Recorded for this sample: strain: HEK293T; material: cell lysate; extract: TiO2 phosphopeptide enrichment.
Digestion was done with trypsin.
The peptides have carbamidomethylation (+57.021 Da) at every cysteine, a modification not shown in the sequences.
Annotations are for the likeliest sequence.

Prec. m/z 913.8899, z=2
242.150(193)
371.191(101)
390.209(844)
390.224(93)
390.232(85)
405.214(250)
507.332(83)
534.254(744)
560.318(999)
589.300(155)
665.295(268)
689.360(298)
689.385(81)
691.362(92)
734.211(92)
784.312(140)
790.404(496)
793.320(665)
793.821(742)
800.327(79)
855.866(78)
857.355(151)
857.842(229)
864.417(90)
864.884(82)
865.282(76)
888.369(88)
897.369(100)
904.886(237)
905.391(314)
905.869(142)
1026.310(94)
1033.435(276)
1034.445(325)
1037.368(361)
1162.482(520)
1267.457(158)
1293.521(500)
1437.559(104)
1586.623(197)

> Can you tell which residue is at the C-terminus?
Arginine [R].

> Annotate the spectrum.
242.150 b2
390.209 y3
405.214 b3
534.254 b4
560.318 y5
665.295 b5
689.360 y6
784.312 y12-H2O^2
790.404 y7
793.320 y12^2
793.821 y12^2 M+1
857.355 y13^2
864.884 prec-H3PO4^2
904.886 prec-H2O^2
905.391 prec-H2O^2 M+1
1033.435 y8
1034.445 y8 M+1
1037.368 b7
1162.482 y9
1267.457 b9
1293.521 y10
1437.559 b11

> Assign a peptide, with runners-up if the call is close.
IQYEMEY[Phospho]TEGISQR
Confidence in the match: 99%

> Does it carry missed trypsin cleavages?
The peptide contains none.

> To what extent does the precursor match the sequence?
The error is +3.2 ppm relative to the theoretical m/z of 913.8870.

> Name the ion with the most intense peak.
The peak at m/z 560.318 belongs to y5, i.e. the last 5 residues (GISQR), charge 1+.